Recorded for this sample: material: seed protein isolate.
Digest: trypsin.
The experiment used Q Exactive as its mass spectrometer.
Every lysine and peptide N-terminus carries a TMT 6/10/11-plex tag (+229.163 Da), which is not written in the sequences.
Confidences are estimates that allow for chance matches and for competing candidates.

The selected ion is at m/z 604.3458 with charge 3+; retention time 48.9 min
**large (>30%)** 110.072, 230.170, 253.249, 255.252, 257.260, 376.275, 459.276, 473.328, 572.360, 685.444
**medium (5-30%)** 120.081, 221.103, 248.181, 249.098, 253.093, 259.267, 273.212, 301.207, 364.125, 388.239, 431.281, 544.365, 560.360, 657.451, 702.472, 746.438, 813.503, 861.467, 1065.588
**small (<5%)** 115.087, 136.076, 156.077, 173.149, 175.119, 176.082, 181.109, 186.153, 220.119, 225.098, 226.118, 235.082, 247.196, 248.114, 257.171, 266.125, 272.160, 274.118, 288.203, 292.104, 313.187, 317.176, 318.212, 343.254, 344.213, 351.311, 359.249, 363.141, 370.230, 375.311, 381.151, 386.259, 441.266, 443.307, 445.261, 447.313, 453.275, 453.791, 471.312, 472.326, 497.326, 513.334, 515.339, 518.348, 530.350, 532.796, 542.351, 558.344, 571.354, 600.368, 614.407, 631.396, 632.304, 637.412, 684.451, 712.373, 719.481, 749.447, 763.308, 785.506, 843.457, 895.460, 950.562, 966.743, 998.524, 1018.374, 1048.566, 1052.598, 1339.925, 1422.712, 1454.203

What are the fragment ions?
376.275 = y1 | 473.328 = y2 | 560.360 = y3 | 746.438 = y4 | 861.467 = y5 | 998.524 = y6 | 301.207 = b1 | 388.239 = b2 | 459.276 = b3 | 572.360 = b4 | 685.444 = b5 | 813.503 = b6 | 950.562 = b7 | 1065.588 = b8 | 359.249 = y1-NH3 | 542.351 = y3-H2O | 843.457 = y5-H2O | 370.230 = b2-H2O | 441.266 = b3-H2O | 1048.566 = b8-NH3 | 273.212 = a1 | 431.281 = a3 | 544.365 = a4 | 657.451 = a5 | 785.506 = a6 | 225.098 = int. HD-CO | 253.093 = int. HD | 266.125 = int. QH | 272.160 = int. SAL | 274.118 = int. WS | 381.151 = int. QHD | 110.072 = imm. H | 230.170 = tag ion

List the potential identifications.
ASALIQHDWSPK (prob. 0.99)